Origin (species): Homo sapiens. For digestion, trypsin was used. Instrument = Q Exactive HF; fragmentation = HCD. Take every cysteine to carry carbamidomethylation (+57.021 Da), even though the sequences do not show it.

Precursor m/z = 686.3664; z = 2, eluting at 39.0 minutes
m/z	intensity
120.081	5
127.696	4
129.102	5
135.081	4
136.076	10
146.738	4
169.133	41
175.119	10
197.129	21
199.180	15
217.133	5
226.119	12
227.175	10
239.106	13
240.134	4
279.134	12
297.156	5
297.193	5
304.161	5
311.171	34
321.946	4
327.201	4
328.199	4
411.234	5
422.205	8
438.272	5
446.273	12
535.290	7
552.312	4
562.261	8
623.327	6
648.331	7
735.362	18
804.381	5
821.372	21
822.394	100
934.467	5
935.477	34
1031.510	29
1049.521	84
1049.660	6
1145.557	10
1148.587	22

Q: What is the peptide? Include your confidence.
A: IINPLSTAGNSER
Probability: 0.99
Runners-up: none found

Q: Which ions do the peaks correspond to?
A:
m/z 1031.510: y10
m/z 821.372: y8
m/z 199.180: a2
m/z 227.175: b2
m/z 175.119: y1
m/z 1145.557: y11
m/z 562.261: y5
m/z 304.161: y2
m/z 438.272: b4
m/z 934.467: y9

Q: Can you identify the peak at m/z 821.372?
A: Ion: y8. m/z: 821.372. Corresponds to the last 8 residues (STAGNSER), charge 1+.

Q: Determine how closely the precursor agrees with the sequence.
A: Calculated m/z: 686.3650; error: +2.1 ppm.

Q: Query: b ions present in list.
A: b2 and b4.